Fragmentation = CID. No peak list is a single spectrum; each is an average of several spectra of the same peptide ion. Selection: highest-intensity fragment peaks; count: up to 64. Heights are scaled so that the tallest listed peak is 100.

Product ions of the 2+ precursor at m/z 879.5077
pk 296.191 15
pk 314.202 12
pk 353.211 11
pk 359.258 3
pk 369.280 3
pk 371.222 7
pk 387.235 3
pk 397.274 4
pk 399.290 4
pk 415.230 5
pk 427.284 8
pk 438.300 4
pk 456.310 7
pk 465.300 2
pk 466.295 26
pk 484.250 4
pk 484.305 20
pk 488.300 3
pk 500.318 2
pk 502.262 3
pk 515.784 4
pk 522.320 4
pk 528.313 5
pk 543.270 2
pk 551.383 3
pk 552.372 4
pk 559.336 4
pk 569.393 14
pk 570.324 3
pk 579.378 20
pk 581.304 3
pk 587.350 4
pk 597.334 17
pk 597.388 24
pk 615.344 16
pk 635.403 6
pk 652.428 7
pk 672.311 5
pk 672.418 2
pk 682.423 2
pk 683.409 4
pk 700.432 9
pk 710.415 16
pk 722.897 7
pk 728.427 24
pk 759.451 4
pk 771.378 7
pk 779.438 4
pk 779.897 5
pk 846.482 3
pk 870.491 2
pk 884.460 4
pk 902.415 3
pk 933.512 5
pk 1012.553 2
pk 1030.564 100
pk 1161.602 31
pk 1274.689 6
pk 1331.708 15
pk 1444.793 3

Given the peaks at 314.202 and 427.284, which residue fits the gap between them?
The interval measures 113.082 and matches leucine or isoleucine (L/I), residue mass 113.084.

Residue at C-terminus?
The residue is lysine (K).

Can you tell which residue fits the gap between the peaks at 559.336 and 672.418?
Here the gap is 113.082, a match for leucine or isoleucine (L/I) with its residue mass of 113.084.

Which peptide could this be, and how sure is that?
LSILGLMPSSSLAEVLK
Probability: 0.99
Not ruled out: none in contention

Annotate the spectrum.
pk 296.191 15 [b3-H2O]
pk 314.202 12 [b3]
pk 353.211 11 [?]
pk 359.258 3 [y3]
pk 369.280 3 [?]
pk 371.222 7 [internal SILG]
pk 387.235 3 [?]
pk 397.274 4 [internal ILGL]
pk 399.290 4 [a4]
pk 415.230 5 [y8-NH3++]
pk 427.284 8 [b4]
pk 438.300 4 [?]
pk 456.310 7 [a5]
pk 465.300 2 [?]
pk 466.295 26 [b5-H2O]
pk 484.250 4 [?]
pk 484.305 20 [b5]
pk 488.300 3 [y4]
pk 500.318 2 [?]
pk 502.262 3 [?]
pk 515.784 4 [y10++]
pk 522.320 4 [?]
pk 528.313 5 [?]
pk 543.270 2 [internal PSSSLA]
pk 551.383 3 [?]
pk 552.372 4 [?]
pk 559.336 4 [y5]
pk 569.393 14 [a6]
pk 570.324 3 [?]
pk 579.378 20 [b6-H2O]
pk 581.304 3 [y11++]
pk 587.350 4 [?]
pk 597.334 17 [?]
pk 597.388 24 [b6]
pk 615.344 16 [?]
pk 635.403 6 [?]
pk 652.428 7 [?]
pk 672.311 5 [?]
pk 672.418 2 [y6]
pk 682.423 2 [?]
pk 683.409 4 [?]
pk 700.432 9 [a7]
pk 710.415 16 [b7-H2O]
pk 722.897 7 [y14++]
pk 728.427 24 [b7]
pk 759.451 4 [y7]
pk 771.378 7 [?]
pk 779.438 4 [y15++]
pk 779.897 5 [?]
pk 846.482 3 [y8]
pk 870.491 2 [precursor-H2O++]
pk 884.460 4 [?]
pk 902.415 3 [?]
pk 933.512 5 [y9]
pk 1012.553 2 [y10-H2O]
pk 1030.564 100 [y10]
pk 1161.602 31 [y11]
pk 1274.689 6 [y12]
pk 1331.708 15 [y13]
pk 1444.793 3 [y14]

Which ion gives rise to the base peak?
m/z 1030.564 is identified as y10, representing the last 10 residues (PSSSLAEVLK), charge 1+.

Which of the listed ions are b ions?
b3, b4, b5, b6 and b7.